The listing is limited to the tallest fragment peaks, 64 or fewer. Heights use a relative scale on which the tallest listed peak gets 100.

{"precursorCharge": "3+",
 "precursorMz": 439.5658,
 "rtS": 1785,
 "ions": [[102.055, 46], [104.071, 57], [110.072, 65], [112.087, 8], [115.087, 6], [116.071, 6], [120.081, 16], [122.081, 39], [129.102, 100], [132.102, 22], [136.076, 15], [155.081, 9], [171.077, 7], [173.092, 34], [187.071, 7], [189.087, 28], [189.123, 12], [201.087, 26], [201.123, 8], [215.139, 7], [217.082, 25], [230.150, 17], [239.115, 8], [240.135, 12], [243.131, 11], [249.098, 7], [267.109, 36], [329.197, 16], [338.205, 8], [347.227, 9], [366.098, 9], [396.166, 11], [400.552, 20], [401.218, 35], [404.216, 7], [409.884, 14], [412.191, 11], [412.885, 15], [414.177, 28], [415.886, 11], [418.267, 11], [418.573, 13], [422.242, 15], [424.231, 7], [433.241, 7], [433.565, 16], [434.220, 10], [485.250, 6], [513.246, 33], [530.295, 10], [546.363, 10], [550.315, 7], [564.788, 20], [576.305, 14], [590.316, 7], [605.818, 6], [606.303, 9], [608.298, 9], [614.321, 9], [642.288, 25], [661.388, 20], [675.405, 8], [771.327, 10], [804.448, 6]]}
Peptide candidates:
* HEFVEEKTKVA [high]
Modified residues: none
Monoisotopic mass: 1315.6772 Da
Matched intensity: 38%
Backbone bonds with an ion: 9 of 10
Organism: Homo sapiens
Neutral mass: 1315.676 Da
Order not fixed by the main ion series: T8-K9
Fragment matches: 102.055 -> imm(E) | 110.072 -> imm(H) | 120.081 -> imm(F) | 189.123 -> y2 | 201.123 -> y4-NH3^2 | 239.115 -> a2 | 249.098 -> b2-H2O | 267.109 -> b2 | 329.197 -> y6-H2O^2 | 338.205 -> y6^2 | 396.166 -> b3-H2O | 414.177 -> b3 | 418.267 -> y4 | 433.565 -> parent-H2O^3 | 485.250 -> a4 | 513.246 -> b4 | 546.363 -> y5 | 564.788 -> b9^2 | 590.316 -> y10^2 | 614.321 -> b10^2 | 642.288 -> b5 | 675.405 -> y6 | 771.327 -> b6 | 804.448 -> y7

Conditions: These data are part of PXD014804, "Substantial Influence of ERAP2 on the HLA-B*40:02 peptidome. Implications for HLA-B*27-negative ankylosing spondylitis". The material is from Homo sapiens. Recorded for this sample: strain: HMy2.C1R transfected with HLA-B*40:02; material: B lymphoblastoid cells; extract: HLA class I-bound peptides (W6/32 immunoaffinity, acid elution). Proteolytic digestion was not part of the sample preparation. Mass spectrometer: Q Exactive. Fragmentation method: HCD.